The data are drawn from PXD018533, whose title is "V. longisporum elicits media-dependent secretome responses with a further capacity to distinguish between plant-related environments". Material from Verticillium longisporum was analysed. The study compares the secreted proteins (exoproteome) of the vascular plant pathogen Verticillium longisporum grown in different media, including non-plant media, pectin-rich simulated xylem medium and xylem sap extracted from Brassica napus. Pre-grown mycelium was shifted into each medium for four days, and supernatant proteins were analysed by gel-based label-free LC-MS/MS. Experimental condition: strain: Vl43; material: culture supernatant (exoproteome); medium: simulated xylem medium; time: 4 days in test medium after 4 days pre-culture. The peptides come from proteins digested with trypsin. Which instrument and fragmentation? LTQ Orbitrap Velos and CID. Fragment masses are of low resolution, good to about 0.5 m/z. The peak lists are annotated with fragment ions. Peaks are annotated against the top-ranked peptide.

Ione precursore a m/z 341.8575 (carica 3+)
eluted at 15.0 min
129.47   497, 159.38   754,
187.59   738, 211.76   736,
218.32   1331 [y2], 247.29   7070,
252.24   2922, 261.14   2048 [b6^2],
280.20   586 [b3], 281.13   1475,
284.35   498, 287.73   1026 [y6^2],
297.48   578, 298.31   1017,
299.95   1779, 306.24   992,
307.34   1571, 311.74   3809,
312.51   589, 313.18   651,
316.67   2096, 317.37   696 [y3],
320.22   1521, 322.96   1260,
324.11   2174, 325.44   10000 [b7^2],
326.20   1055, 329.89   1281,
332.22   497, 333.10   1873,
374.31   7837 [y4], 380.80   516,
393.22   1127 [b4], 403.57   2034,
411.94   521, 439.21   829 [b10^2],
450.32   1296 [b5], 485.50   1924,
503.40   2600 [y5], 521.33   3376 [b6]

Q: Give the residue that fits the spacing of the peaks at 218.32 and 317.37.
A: The interval measures 99.05 and matches valine (V), residue mass 99.07.

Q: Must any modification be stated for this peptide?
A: The answer is no.

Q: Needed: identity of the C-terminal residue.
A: The residue is lysine (K).

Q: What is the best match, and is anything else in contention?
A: AHAIGAEGVAK
Assignment confidence: 99%
Other contenders: -

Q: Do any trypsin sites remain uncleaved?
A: No missed sites.

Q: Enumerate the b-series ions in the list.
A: b3, b4, b5, b6, b7 and b10.